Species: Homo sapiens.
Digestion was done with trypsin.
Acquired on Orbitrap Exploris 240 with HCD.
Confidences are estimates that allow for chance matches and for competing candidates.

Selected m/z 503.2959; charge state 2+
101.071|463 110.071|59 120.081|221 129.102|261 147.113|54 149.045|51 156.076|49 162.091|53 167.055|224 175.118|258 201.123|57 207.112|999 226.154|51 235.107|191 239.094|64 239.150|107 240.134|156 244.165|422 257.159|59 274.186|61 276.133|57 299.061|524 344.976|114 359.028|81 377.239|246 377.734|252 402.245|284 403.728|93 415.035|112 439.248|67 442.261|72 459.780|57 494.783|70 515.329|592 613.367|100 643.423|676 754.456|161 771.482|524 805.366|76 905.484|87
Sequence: SFQKIQVR
Confidence: high
PTMs: none | Theoretical neutral mass: 1004.5767 Da | Share of listed intensity explained: 61% | Backbone bonds with an ion: 7 of 7 | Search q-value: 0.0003 | Source protein: Small ribosomal subunit protein eS7 (RPS7, P62081) | Residues: 71-78
Labelled peaks:
y1: 175.118
y2: 274.186
y3: 402.245
y4: 515.329
y5: 643.423
y6: 771.482
y7^2: 459.780
b2: 235.107
y2-NH3: 257.159
y6-NH3: 754.456
y6-NH3^2: 377.734
a2: 207.112
precursor-NH3^2: 494.783
int. FQ: 276.133
imm Q: 101.071
imm F: 120.081